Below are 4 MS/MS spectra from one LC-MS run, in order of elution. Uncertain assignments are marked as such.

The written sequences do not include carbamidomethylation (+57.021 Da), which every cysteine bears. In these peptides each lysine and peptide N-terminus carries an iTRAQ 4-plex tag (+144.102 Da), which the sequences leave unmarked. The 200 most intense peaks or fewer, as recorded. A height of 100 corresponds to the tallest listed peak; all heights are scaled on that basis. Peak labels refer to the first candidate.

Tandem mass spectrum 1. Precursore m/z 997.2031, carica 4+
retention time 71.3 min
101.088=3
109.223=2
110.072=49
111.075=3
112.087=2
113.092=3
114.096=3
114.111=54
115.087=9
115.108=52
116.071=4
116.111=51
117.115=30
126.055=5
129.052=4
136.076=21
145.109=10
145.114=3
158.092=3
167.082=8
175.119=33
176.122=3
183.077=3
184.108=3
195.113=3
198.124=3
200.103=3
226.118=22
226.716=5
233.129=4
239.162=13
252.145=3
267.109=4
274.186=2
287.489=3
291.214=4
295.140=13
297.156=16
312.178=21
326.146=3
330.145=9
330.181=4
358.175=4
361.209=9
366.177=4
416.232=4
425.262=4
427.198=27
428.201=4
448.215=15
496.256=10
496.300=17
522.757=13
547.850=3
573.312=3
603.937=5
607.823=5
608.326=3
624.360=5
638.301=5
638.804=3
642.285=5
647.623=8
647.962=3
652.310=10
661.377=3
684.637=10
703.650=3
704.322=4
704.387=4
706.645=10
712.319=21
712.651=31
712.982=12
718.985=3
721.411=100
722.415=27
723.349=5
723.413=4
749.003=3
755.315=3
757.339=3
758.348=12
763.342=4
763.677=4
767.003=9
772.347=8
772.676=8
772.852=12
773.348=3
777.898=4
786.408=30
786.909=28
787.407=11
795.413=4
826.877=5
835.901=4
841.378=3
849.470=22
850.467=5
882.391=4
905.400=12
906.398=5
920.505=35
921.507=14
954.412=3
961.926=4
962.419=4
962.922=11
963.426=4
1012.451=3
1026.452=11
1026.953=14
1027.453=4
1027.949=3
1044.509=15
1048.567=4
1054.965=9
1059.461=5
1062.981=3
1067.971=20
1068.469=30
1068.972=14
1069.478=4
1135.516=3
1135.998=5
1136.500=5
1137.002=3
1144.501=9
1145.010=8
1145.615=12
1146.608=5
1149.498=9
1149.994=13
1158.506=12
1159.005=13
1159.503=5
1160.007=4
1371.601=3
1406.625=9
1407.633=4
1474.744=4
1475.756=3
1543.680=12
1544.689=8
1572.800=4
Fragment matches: 175.119 (y1 +R) | 312.178 (y2 +H) | 425.262 (y3 +I) | 496.300 (y4 +A) | 624.360 (y5 +Q) | 721.411 (y6 +P) | 361.209 (y6^2+) | 849.470 (y7 +Q) | 920.505 (y8 +A) | 1048.567 (y9 +Q) | 1145.615 (y10 +P) | 573.312 (y10^2+) | 448.215 (b3 +SSE) | 1044.509 (b8) | 522.757 (b8^2+) | 638.301 (b11^2+ +SSG) | 1406.625 (b12 +M) | 1543.680 (b13 +H) | 772.347 (b13^2+) | 905.400 (b15^2+ +HE) | 603.937 (b15^3+) | 1026.452 (b17^2+ +NQ) | 684.637 (b17^3+) | 1158.506 (b19^2+ +TY) | 158.092 (y1-NH3) | 704.387 (y6-NH3) | 607.823 (y11-H3PO4^2+) | 1474.744 (y13-H3PO4) | 786.408 (y14-H3PO4^2+) | 826.877 (y14-NH3^2+) | 1144.501 (y19-NH3^2+) | 763.342 (b13-H2O^2+) | 1067.971 (b18-H2O^2+) | 1068.469 (b18-NH3^2+) | 1149.498 (b19-H2O^2+) | 1371.601 (b23-H3PO4^2+) | 195.113 (PP internal) | 198.124 (PQ-CO internal) | 200.103 (QA internal) | 226.118 (PQ internal) | 267.109 (HE internal) | 297.156 (PQA internal) | 358.175 (YPP internal) | 110.072 (Imm-H) | 112.087 (Imm-R-NH3) | 136.076 (Imm-Y) | 145.109 (cleaved tag) | 114.111 (reporter ion) | 115.108 (reporter ion) | 116.111 (reporter ion) | 117.115 (reporter ion) | 111.075 (Imm-H 13C) | 176.122 (y1 13C) | 608.326 (y11-H3PO4^2+ 13C) | 638.804 (b11^2+ 13C) | 722.415 (y6 13C) | 723.413 (y6 13C2) | 772.852 (b13^2+ 13C) | 773.348 (b13^2+ 13C2) | 786.909 (y14-H3PO4^2+ 13C) | 787.407 (y14-H3PO4^2+ 13C2) | 850.467 (y7 13C) | 921.507 (y8 13C) | 1026.953 (b17^2+ 13C) | 1027.453 (b17^2+ 13C2) | 1027.949 (b17^2+ 13C3) | 1068.972 (b18-NH3^2+ 13C) | 1069.478 (b18-NH3^2+ 13C2) | 1145.010 (y19-NH3^2+ 13C) | 1149.994 (b19-H2O^2+ 13C) | 1159.005 (b19^2+ 13C) | 1159.503 (b19^2+ 13C2) | 1160.007 (b19^2+ 13C3) | 1407.633 (b12 13C) | 1475.756 (y13-H3PO4 13C) | 1544.689 (b13 13C)
Suggested sequence: SSEPVREDSSGMHHENQTYPPYS[Phospho]PQAQPQAIHR via the M+1 peak [0.95]
Share of listed intensity explained: 71%
Precursor neutral mass: 3984.783 Da (M+1 peak)

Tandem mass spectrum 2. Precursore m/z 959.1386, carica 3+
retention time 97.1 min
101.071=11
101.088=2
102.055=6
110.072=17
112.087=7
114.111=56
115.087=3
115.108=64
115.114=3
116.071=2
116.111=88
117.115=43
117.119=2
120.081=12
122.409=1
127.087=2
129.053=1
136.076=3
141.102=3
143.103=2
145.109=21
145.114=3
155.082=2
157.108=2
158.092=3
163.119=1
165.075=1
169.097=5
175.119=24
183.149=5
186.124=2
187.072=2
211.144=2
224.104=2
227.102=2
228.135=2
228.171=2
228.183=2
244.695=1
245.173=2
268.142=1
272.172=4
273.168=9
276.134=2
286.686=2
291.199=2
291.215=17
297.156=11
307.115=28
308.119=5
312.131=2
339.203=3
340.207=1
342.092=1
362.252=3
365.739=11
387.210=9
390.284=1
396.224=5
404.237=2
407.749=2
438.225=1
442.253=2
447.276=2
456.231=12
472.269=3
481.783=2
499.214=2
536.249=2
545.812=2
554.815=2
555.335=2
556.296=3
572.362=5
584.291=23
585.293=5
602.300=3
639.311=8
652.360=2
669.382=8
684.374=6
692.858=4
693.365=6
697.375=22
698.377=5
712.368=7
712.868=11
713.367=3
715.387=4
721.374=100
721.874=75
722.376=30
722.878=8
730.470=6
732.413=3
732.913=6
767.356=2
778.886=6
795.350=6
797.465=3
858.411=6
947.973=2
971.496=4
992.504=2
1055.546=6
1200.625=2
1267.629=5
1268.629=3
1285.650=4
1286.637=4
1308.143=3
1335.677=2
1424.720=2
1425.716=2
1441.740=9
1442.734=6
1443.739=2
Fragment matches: 175.119 (y1 +R) | 572.362 (y4 +IQR) | 286.686 (y4^2+) | 407.749 (y6^2+ +LE) | 472.269 (y7^2+ +E) | 1200.625 (y9 +QE) | 692.858 (y11^2+ +PS) | 1441.740 (y12 +G) | 721.374 (y12^2+) | 778.886 (y13^2+ +N[Deamidated]) | 273.168 (b1 +Q) | 387.210 (b2 +N) | 795.350 (b5 +S[Phospho]QL) | 157.108 (y1-H2O) | 158.092 (y1-NH3) | 442.253 (y3-NH3) | 555.335 (y4-NH3) | 684.374 (y5-NH3) | 797.465 (y6-NH3) | 1055.546 (y8-NH3) | 1424.720 (y12-NH3) | 712.368 (y12-H2O^2+) | 947.973 (y16-NH3^2+) | 456.231 (b3-H3PO4) | 584.291 (b4-H3PO4) | 697.375 (b5-H3PO4) | 1335.677 (b11-H3PO4) | 245.173 (a1) | 767.356 (a5) | 127.087 (GP-CO internal) | 141.102 (PA-CO internal) | 155.082 (GP internal) | 169.097 (PA internal) | 183.149 (LP-CO internal) | 211.144 (LP internal) | 228.135 (QV internal) | 297.156 (PAQ internal) | 339.203 (QLP internal) | 396.224 (PAQV internal) | 639.311 (PAQVQN[Deamidated] internal) | 101.071 (Imm-Q) | 102.055 (Imm-E) | 112.087 (Imm-R-NH3) | 145.109 (cleaved tag) | 114.111 (reporter ion) | 115.108 (reporter ion) | 115.114 (reporter ion) | 116.111 (reporter ion) | 117.115 (reporter ion) | 117.119 (reporter ion) | 340.207 (QLP internal 13C) | 585.293 (b4-H3PO4 13C) | 693.365 (y11^2+ 13C) | 698.377 (b5-H3PO4 13C) | 712.868 (y12-H2O^2+ 13C) | 713.367 (y12-H2O^2+ 13C2) | 721.874 (y12^2+ 13C) | 722.376 (y12^2+ 13C2) | 722.878 (y12^2+ 13C3) | 1425.716 (y12-NH3 13C) | 1442.734 (y12 13C) | 1443.739 (y12 13C2)
Suggested sequence: QNS[Phospho]QLPAQVQN[Deamidated]GPSQEELEIQRR via the M+1 peak [0.90]
Share of listed intensity explained: 78%
Precursor neutral mass: 2874.394 Da (M+1 peak)

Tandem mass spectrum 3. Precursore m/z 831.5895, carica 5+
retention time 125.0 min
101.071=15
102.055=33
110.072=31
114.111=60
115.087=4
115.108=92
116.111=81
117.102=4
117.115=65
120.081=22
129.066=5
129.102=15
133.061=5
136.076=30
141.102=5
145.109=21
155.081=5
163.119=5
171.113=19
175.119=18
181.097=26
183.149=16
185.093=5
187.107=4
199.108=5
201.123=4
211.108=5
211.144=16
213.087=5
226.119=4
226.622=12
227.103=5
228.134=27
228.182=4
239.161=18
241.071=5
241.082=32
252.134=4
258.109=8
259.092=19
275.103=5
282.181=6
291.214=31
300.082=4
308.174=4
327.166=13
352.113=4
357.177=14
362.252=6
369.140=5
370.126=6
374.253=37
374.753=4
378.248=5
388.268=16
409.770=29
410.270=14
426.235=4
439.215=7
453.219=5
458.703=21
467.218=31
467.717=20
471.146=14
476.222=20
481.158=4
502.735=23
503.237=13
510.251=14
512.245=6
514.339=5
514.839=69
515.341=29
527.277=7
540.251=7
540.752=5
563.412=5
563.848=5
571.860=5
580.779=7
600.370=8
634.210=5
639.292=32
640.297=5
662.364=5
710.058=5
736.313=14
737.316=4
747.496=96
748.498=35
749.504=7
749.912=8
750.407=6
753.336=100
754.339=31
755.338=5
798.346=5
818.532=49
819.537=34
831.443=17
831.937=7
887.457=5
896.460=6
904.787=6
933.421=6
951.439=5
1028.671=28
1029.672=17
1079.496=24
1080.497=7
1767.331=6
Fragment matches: 291.214 (y1 +K) | 563.412 (y2 +K) | 747.496 (y4 +PS) | 374.253 (y4^2+) | 818.532 (y5 +A) | 409.770 (y5^2+) | 1028.671 (y7 +PI) | 514.839 (y7^2+) | 571.860 (y8^2+ +N) | 600.370 (y9^2+ +G) | 308.174 (b1 +Y) | 439.215 (b2 +M) | 510.251 (b3 +A) | 639.292 (b4 +E) | 753.336 (b5 +N) | 951.439 (b7 +PT) | 1079.496 (b9 +AG) | 749.912 (y12-H3PO4^2+) | 736.313 (b5-NH3) | 933.421 (b7-H2O) | 129.066 (AG internal) | 171.113 (PT-CO internal) | 181.097 (PT-H2O internal) | 183.149 (PI-CO internal) | 185.093 (PS internal) | 199.108 (PT internal) | 211.144 (PI internal) | 228.134 (VQ internal) | 241.082 (EE-H2O internal) | 258.109 (QE internal) | 259.092 (EE internal) | 282.181 (PIA internal) | 327.166 (PTAG internal) | 357.177 (VQE internal) | 426.235 (PTAGV internal) | 101.071 (Imm-Q) | 102.055 (Imm-E) | 136.076 (Imm-Y) | 145.109 (cleaved tag) | 114.111 (reporter ion) | 115.108 (reporter ion) | 116.111 (reporter ion) | 117.102 (reporter ion) | 117.115 (reporter ion) | 374.753 (y4^2+ 13C) | 410.270 (y5^2+ 13C) | 515.341 (y7^2+ 13C) | 640.297 (b4 13C) | 737.316 (b5-NH3 13C) | 748.498 (y4 13C) | 749.504 (y4 13C2) | 750.407 (y12-H3PO4^2+ 13C) | 754.339 (b5 13C) | 755.338 (b5 13C2) | 819.537 (y5 13C) | 1029.672 (y7 13C) | 1080.497 (b9 13C)
Suggested sequence: YMAENPTAGVVQEEEEDNLEYDS[Phospho]DGNPIAPSKK via the M+2 peak [0.80]; else YMAENPTAGVVQEEEEDNLEY[Phospho]DSDGNPIAPSKK via the M+2 peak [0.10]
These differ only in where the modification sits.
Precursor neutral mass: 4152.911 Da (M+2 peak)

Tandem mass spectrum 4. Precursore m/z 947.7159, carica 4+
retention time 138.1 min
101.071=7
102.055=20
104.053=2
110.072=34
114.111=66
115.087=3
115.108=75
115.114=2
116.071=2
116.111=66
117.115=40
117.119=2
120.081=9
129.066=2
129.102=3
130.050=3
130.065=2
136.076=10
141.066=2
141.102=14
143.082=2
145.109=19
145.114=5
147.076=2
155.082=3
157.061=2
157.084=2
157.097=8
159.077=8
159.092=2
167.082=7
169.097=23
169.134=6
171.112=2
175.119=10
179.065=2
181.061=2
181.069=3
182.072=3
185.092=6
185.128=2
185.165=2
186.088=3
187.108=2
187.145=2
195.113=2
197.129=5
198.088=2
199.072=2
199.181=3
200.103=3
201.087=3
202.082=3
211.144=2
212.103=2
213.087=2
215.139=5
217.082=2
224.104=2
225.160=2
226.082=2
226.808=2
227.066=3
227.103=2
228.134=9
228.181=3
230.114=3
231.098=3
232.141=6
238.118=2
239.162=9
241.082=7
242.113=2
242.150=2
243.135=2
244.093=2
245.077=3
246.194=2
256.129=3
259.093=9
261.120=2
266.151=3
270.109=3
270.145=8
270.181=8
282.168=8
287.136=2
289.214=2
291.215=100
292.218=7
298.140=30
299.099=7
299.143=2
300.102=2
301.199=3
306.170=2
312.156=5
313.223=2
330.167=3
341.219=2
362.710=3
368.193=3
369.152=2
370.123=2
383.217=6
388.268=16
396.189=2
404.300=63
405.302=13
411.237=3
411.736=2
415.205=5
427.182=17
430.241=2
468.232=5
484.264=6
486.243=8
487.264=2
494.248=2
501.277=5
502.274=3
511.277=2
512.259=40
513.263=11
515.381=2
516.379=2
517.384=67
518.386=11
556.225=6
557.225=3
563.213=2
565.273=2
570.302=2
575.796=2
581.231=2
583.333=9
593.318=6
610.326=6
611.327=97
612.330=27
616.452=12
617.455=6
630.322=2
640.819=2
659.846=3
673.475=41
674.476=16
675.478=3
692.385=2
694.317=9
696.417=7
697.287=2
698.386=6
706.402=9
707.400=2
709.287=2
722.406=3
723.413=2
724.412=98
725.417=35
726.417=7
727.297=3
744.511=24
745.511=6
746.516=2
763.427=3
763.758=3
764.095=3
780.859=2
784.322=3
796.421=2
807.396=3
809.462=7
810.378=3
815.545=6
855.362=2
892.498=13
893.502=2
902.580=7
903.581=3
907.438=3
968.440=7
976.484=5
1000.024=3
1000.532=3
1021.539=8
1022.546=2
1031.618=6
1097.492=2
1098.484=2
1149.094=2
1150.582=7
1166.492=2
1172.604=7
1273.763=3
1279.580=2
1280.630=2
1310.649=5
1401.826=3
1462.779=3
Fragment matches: 291.215 (y1 +K) | 404.300 (y2 +I) | 517.384 (y3 +L) | 616.452 (y4 +V) | 673.475 (y5 +G) | 744.511 (y6 +A) | 815.545 (y7 +A) | 902.580 (y8 +S) | 1031.618 (y9 +E) | 1000.024 (y20^2+) | 282.168 (b1 +H) | 383.217 (b2 +T) | 512.259 (b3 +E) | 611.327 (b4 +V) | 306.170 (b4^2+) | 724.412 (b5 +L) | 362.710 (b5^2+) | 411.237 (b6^2+ +P) | 892.498 (b7 +A) | 1021.539 (b8 +E) | 511.277 (b8^2+) | 1150.582 (b9 +E) | 575.796 (b9^2+) | 494.248 (b3-H2O) | 593.318 (b4-H2O) | 706.402 (b5-H2O) | 502.274 (b8-H2O^2+) | 484.264 (a3) | 583.333 (a4) | 696.417 (a5) | 101.071 (GA-CO internal) | 115.087 (AA-CO internal) | 129.066 (GA internal) | 129.102 (GV-CO internal) | 141.066 (GT-H2O internal) | 141.102 (PA-CO internal) | 143.082 (AA internal) | 157.097 (GV internal) | 159.077 (GT internal) | 169.097 (PA internal) | 171.112 (LG internal) | 185.128 (AL internal) | 186.088 (GAG internal) | 199.072 (ES-H2O internal) | 200.103 (AGA internal) | 201.087 (AE internal) | 211.144 (LP internal) | 212.103 (SAA-H2O internal) | 213.087 (TE-H2O internal) | 215.139 (LE-CO internal) | 217.082 (ES internal) | 226.082 (EN-H2O internal) | 228.134 (AGV internal) | 230.114 (SAA internal) | 231.098 (TE internal) | 241.082 (EE-H2O internal) | 242.150 (GAL internal) | 243.135 (LE internal) | 244.093 (EN internal) | 259.093 (EE internal) | 270.181 (GVL internal) | 287.136 (SAAG internal) | 298.140 (PAE internal) | 312.156 (TEV-H2O internal) | 330.167 (TEV internal) | 341.219 (AGVL internal) | 369.152 (SSHG internal) | 427.182 (PAEE internal) | 556.225 (PAEEE internal) | 102.055 (Imm-E) | 110.072 (Imm-H) | 145.109 (cleaved tag) | 114.111 (reporter ion) | 115.108 (reporter ion) | 115.114 (reporter ion) | 116.111 (reporter ion) | 117.115 (reporter ion) | 117.119 (reporter ion) | 292.218 (y1 13C) | 299.143 (PAE internal 13C) | 405.302 (y2 13C) | 411.736 (b6^2+ 13C) | 513.263 (b3 13C) | 518.386 (y3 13C) | 557.225 (PAEEE internal 13C) | 612.330 (b4 13C) | 617.455 (y4 13C) | 674.476 (y5 13C) | 675.478 (y5 13C2) | 707.400 (b5-H2O 13C) | 725.417 (b5 13C) | 726.417 (b5 13C2) | 745.511 (y6 13C) | 746.516 (y6 13C2) | 893.502 (b7 13C) | 903.581 (y8 13C) | 1000.532 (y20^2+ 13C) | 1022.546 (b8 13C)
Suggested sequence: HTEVLPAEEENDS[Phospho]LGTESSHGAGALESAAGVLIK via the M+1 peak [0.40]; else HTEVLPAEEENDSLGTESS[Phospho]HGAGALESAAGVLIK via the M+1 peak [0.20]; else HTEVLPAEEENDSLGTES[Phospho]SHGAGALESAAGVLIK via the M+1 peak [0.20]; else HTEVLPAEEENDSLGT[Phospho]ESSHGAGALESAAGVLIK via the M+1 peak [0.10]
These differ only in where the modification sits.
Precursor neutral mass: 3786.834 Da (M+1 peak)

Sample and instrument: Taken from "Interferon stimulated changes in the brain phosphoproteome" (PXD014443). Taxon: Mus musculus. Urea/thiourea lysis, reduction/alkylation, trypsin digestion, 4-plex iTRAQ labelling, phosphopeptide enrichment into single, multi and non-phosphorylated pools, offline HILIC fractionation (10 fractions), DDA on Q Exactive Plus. Sample details: material: primary astrocytes; extract: singly phosphorylated peptides; fraction: 2. For digestion, trypsin was used.